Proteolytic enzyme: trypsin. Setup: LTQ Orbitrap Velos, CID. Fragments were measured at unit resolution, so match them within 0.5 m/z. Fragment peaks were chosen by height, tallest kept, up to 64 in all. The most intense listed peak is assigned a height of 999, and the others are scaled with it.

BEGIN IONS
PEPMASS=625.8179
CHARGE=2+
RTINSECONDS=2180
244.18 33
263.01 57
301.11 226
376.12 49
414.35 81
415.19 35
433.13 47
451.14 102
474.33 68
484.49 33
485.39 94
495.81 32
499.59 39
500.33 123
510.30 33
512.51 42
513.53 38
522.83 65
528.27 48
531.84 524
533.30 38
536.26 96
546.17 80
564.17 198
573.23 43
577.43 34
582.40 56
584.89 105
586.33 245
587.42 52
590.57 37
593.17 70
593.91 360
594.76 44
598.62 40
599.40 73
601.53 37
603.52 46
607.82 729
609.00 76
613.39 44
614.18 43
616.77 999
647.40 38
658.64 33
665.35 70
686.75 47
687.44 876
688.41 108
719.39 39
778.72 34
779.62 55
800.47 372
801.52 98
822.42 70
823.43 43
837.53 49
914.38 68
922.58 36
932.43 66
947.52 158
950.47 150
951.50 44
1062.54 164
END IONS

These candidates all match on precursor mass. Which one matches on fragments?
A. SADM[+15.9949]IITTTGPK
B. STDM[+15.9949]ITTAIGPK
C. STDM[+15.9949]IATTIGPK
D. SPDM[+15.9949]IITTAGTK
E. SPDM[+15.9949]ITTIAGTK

B.

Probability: 99%
Fragment annotation:
ion	m/z
y2+	244.18
y3+	301.11
y4+	414.35
b4-H2O+	433.13
b4+	451.14
y9++	474.33
y5+	485.39
y10++	531.84
a5+	536.26
b5-H2O+	546.17
b5+	564.17
y11++	582.40
y6+	586.33
y6+ isotope	587.42
p-H2O++	616.77
b6+	665.35
y7+	687.44
y7+ isotope	688.41
y8+	800.47
y8+ isotope	801.52
b9-H2O+	932.43
y9+	947.52
b9+	950.47
b9+ isotope	951.50
y10+	1062.54